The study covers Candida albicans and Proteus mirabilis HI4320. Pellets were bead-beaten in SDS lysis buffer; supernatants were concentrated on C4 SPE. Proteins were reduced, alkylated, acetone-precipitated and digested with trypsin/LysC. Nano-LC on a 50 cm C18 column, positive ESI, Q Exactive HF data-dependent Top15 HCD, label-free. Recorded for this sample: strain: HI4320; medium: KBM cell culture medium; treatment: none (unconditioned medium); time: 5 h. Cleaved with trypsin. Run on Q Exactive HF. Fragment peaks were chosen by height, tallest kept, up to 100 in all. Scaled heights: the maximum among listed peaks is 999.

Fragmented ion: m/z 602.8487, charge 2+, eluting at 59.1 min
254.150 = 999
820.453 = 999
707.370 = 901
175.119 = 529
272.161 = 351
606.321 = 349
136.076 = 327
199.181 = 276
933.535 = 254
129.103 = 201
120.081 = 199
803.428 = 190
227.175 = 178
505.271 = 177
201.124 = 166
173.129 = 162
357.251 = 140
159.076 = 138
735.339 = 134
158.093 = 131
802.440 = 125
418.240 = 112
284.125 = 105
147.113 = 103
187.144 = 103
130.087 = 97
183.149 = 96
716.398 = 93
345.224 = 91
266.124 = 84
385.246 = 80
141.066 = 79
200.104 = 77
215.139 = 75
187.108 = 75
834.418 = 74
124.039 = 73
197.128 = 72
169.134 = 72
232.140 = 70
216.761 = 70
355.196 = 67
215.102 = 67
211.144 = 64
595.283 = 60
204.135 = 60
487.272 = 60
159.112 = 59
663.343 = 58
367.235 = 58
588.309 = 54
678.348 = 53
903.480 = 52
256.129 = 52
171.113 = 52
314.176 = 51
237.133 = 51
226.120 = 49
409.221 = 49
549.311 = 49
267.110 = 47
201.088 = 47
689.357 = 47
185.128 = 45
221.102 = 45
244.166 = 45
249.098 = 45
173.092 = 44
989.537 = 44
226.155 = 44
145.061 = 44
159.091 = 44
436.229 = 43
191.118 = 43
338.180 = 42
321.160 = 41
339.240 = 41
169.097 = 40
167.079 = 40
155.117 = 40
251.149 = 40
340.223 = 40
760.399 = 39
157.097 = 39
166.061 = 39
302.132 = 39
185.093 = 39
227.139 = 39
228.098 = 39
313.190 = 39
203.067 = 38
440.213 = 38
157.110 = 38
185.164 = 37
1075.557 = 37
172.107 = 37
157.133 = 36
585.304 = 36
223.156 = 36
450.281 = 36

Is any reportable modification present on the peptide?
None.

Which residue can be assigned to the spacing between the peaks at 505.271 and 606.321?
The residue mass of threonine (T) is 101.048, which matches the gap of 101.050.

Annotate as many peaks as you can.
129.103,int. VG-CO
141.066,b2-H2O
157.097,int. VG
157.110,y1-H2O
158.093,y1-NH3
159.076,b2
159.112,int. SV-CO
169.097,int. SV-H2O
173.129,int. SL-CO
175.119,y1
187.108,int. SV
187.144,int. LT-CO
197.128,int. LT-H2O
199.181,int. LI-CO
201.124,int. SL
215.139,int. LT
227.175,int. LI
232.140,y2
244.166,a3
254.150,b3-H2O
272.161,b3
357.251,a4
367.235,b4-H2O
385.246,b4
418.240,y4
505.271,y5
588.309,y6-H2O
606.321,y6
689.357,y7-H2O
707.370,y7
802.440,y8-H2O
803.428,y8-NH3
820.453,y8
933.535,y9

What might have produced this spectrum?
{"ASLILTTSSVGR": "99%"}

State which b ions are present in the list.
b2, b3 and b4.

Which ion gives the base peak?
m/z: 254.150 | Ion: b3-H2O | Description: the first 3 residues (ASL), charge 1+ after loss of water

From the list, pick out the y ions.
y1, y2, y4, y5, y6, y7, y8 and y9.